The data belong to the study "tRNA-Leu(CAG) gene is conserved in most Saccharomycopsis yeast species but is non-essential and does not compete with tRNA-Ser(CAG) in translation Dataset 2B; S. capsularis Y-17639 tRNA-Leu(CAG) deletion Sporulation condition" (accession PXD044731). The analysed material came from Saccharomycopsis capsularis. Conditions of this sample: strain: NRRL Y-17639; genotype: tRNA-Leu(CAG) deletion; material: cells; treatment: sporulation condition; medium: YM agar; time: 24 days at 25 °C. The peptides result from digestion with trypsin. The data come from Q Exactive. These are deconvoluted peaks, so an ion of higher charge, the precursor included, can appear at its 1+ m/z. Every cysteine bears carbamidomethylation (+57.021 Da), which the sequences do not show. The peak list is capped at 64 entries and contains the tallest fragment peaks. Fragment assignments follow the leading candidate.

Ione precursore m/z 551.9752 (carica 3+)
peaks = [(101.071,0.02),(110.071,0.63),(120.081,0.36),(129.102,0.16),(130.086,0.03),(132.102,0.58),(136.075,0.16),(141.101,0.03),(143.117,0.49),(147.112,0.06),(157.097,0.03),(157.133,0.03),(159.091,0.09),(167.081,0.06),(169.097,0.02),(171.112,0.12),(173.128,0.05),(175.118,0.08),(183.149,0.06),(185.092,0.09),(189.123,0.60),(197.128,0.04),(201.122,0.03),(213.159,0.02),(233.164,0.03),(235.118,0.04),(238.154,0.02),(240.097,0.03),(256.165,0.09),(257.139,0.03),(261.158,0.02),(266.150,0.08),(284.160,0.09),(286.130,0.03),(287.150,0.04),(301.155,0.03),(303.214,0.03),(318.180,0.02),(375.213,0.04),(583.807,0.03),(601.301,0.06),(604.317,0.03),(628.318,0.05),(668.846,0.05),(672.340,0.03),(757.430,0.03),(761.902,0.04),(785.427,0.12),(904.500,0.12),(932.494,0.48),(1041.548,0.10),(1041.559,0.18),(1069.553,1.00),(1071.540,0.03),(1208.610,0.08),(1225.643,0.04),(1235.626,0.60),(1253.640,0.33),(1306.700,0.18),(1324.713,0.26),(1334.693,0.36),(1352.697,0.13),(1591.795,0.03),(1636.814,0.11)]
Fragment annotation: [(132.10, "y(1)"), (189.12, "y(2)"), (375.21, "b(3)"), (601.30, "b(5)"), (301.16, "b(5)^2"), (672.34, "b(6)"), (785.43, "b(7)"), (932.49, "b(8)"), (1069.55, "b(9)"), (583.81, "b(10)^2"), (1253.64, "b(11)"), (1352.70, "b(12)"), (761.90, "b(14)^2"), (171.11, "y(2)-H2O"), (287.15, "b(2)-NH3"), (1235.63, "b(11)-H2O"), (1334.69, "b(12)-H2O"), (757.43, "a(7)"), (904.50, "a(8)"), (1041.56, "a(9)"), (1225.64, "a(11)"), (1324.71, "a(12)"), (141.10, "internal AP-CO"), (157.10, "internal PS-CO"), (167.08, "internal PS-H2O"), (169.10, "internal AP"), (185.09, "internal PS"), (213.16, "internal VL"), (233.16, "internal LF-CO"), (235.12, "internal HP"), (261.16, "internal LF"), (266.15, "internal PSV-H2O"), (284.16, "internal PSV"), (110.07, "imm H"), (120.08, "imm F")]
Interpretation: FRAPEALFHPSVLGL, 50%; or FRAPEALFHPSVIGL, 50%
Mass alone cannot separate the I and L versions.
Precursor neutral mass: 1652.904 Da